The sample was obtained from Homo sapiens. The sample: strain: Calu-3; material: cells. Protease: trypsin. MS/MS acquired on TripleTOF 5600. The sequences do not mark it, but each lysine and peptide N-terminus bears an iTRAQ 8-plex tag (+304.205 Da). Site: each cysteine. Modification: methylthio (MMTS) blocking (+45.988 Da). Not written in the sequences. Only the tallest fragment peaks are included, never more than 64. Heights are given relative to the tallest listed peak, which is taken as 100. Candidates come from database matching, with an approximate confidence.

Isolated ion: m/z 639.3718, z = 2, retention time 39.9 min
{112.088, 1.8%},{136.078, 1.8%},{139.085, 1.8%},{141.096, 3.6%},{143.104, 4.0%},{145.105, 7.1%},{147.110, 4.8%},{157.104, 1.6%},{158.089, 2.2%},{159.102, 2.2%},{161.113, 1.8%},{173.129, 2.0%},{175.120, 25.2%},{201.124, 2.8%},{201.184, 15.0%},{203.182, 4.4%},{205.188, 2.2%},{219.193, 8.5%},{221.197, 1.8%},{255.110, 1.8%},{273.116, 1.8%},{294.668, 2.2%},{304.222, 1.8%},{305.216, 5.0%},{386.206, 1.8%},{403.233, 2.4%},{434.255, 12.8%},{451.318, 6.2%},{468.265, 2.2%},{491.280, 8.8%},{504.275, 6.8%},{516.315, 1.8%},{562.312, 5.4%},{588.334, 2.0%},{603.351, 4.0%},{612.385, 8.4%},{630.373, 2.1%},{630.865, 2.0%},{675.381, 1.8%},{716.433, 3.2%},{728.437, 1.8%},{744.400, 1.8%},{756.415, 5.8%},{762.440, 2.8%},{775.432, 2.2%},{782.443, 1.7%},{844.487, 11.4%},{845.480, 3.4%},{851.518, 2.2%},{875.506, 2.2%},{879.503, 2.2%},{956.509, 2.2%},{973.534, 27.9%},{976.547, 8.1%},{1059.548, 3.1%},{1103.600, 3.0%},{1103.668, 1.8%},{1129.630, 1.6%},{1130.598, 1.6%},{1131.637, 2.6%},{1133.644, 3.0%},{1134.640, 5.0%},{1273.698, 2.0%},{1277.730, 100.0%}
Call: EQLSLLDR [99%]
Mods: only the fixed ones; Chemical formula: C48[13C]7H96N15[15N]O18; Calculated monoisotopic mass: 1276.7294 Da; Error: -0.3 ppm; Explained intensity: 22%; Cleavages seen: 6 of 7; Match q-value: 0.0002; Protein: Alpha-1-antichymotrypsin (SERPINA3, P01011); Stretches of unproven order: L6-D7
Peak labels: 112.088: imm. R-17 | 158.089: y1-17 | 175.120: y1 | 273.116: y2-17 | 386.206: y3-17 | 403.233: y3 | 434.255: b1 | 516.315: y4 | 562.312: b2 | 603.351: y5 | 630.373: precursor-18^2 | 630.865: precursor-17^2 | 716.433: y6 | 762.440: b4 | 844.487: y7 | 875.506: b5